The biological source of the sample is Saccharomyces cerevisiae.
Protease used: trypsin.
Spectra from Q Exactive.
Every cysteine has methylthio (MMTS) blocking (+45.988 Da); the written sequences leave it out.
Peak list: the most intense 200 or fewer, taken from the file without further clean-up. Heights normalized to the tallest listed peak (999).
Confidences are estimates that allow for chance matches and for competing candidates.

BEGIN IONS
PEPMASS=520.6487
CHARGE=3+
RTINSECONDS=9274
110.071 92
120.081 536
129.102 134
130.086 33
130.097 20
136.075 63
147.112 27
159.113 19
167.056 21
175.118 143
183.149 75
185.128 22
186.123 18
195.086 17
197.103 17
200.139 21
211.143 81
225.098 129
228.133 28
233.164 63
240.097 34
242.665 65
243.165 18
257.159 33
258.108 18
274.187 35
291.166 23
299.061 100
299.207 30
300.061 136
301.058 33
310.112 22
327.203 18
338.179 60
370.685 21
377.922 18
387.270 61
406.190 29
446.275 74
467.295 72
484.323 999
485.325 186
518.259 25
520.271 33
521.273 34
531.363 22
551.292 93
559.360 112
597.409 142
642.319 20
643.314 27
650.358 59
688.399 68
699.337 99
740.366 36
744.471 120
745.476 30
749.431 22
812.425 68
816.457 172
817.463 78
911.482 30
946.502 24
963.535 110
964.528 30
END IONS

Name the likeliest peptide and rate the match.
KAVFIEQFLPIVR
Match confidence: 0.99

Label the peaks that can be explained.
- immonium F, 120.081
- y1, 175.118
- int LP-CO, 183.149
- b2, 200.139
- int LP, 211.143
- int EQ-H2O, 240.097
- y4²⁺, 242.665
- y4²⁺ isotope, 243.165
- y2-NH3, 257.159
- int EQ, 258.108
- y2, 274.187
- b3, 299.207
- y3, 387.270
- b4, 446.275
- y4-NH3, 467.295
- y4, 484.323
- y4 isotope, 485.325
- int FIEQ, 518.259
- a5, 531.363
- b5, 559.360
- y5, 597.409
- b6, 688.399
- y6, 744.471
- y6 isotope, 745.476
- b7, 816.457
- b7 isotope, 817.463
- b8-NH3, 946.502
- b8, 963.535

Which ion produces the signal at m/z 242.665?
The peak at m/z 242.665 is the ion y4²⁺, which here means the last 4 residues (PIVR), charge 2+.

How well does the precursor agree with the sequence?
theoretical_mz=520.6485; error=+0.5 ppm.